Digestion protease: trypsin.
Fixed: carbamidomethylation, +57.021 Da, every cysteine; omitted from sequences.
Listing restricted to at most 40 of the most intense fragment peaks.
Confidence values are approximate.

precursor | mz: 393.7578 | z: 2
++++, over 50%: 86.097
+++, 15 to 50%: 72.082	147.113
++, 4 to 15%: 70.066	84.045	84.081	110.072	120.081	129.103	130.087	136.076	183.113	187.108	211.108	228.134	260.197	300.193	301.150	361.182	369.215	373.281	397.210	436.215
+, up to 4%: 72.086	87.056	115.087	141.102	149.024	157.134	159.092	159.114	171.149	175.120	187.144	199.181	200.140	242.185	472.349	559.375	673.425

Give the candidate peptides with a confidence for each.
LNSVLLK (99%)

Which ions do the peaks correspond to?
147.113 y1, 260.197 y2, 373.281 y3, 472.349 y4, 673.425 y6, 228.134 b2, 129.103 y1-H2O, 130.087 y1-NH3, 242.185 y2-H2O, 211.108 b2-NH3, 397.210 b4-NH3, 200.140 a2, 159.114 SV-CO internal, 187.108 SV internal, 300.193 SVL internal, 301.150 NSV internal, 72.082 imm V, 84.081 imm K-NH3, 86.097 imm L/I, 87.056 imm N

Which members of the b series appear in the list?
b2.

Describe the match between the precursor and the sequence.
-0.1 ppm, based on a calculated m/z of 393.7578.